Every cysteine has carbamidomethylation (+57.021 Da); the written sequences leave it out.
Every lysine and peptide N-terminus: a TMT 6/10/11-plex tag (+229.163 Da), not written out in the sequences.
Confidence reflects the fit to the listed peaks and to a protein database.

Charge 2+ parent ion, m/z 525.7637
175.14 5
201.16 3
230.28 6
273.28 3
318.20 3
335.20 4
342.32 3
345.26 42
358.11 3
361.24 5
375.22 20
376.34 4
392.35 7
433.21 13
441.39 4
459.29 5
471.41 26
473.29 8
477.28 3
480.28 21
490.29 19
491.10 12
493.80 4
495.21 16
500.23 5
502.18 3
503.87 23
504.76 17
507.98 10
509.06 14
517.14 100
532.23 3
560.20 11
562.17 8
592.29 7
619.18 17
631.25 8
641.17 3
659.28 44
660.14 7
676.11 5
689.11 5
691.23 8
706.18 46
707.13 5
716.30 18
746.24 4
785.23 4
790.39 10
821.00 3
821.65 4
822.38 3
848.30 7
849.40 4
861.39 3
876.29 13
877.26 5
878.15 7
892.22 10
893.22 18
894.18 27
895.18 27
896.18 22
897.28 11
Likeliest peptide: DNTVGCR
Chance of being right: 99%
Mods: only the fixed ones | Error: +0.2 ppm | Share of listed intensity explained: 43% | Cleavages seen: 6 of 6 | Protein match: tRNA (uracil-5-)-methyltransferase homolog A (Trmt2a, Q8BNV1) | Protein positions: 245-251 | Taxon: Mus musculus | Neutral mass: 1049.513 Da
Fragment assignments:
175.14 5 y1
201.16 3 ?
230.28 6 ?
273.28 3 ?
318.20 3 ?
335.20 4 y2
342.32 3 ?
345.26 42 b1
358.11 3 ?
361.24 5 ?
375.22 20 ?
376.34 4 ?
392.35 7 ?
433.21 13 ?
441.39 4 ?
459.29 5 b2
471.41 26 ?
473.29 8 ?
477.28 3 ?
480.28 21 ?
490.29 19 ?
491.10 12 ?
493.80 4 ?
495.21 16 ?
500.23 5 ?
502.18 3 ?
503.87 23 ?
504.76 17 ?
507.98 10 ?
509.06 14 ?
517.14 100 precursor-H2O 2+
532.23 3 a3
560.20 11 b3
562.17 8 ?
592.29 7 y5
619.18 17 ?
631.25 8 a4
641.17 3 b4-H2O
659.28 44 b4
660.14 7 b4 isotope
676.11 5 ?
689.11 5 ?
691.23 8 ?
706.18 46 y6
707.13 5 y6 isotope
716.30 18 b5
746.24 4 ?
785.23 4 ?
790.39 10 ?
821.00 3 ?
821.65 4 ?
822.38 3 ?
848.30 7 a6
849.40 4 ?
861.39 3 ?
876.29 13 b6
877.26 5 b6 isotope
878.15 7 ?
892.22 10 ?
893.22 18 ?
894.18 27 ?
895.18 27 ?
896.18 22 ?
897.28 11 ?

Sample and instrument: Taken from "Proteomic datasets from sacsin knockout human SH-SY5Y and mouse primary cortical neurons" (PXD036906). Source organism: Mus musculus. Enzymatic digestion was performed using trypsin. The method of fragmentation was CID. The fragment scans are low resolution (about ±0.5 m/z).